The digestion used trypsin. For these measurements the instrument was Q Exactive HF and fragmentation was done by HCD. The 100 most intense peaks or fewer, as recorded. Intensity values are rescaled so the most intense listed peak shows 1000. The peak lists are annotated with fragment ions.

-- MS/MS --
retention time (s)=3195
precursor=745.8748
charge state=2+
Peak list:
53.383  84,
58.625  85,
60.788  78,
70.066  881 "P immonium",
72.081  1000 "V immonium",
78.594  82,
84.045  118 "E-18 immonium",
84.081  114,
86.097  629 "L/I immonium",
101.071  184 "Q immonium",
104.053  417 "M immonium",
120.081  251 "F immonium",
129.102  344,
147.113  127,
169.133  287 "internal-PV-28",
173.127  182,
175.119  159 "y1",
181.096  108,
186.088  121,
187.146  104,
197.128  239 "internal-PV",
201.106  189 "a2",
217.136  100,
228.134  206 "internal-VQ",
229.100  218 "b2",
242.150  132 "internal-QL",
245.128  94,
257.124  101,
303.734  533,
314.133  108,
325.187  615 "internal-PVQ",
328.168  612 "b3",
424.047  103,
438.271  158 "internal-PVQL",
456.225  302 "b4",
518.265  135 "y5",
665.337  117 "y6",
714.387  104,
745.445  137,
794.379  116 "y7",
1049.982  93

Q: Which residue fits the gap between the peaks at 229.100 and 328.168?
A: Between the peaks lies a gap of 99.068, matching valine (V), for which the residue mass is 99.068.

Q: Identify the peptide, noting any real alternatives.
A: MPVQLQEFGSQAR
Confidence: confident, 99%

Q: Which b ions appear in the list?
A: b2, b3 and b4.

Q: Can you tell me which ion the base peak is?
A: m/z 72.081 is labelled V immonium, which refers to the immonium ion of valine.

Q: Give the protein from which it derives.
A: N5-carboxyaminoimidazole ribonucleotide mutase (purE, A0A3F3H1G8), residues 42 to 54.

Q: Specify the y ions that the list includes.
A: y1, y5, y6 and y7.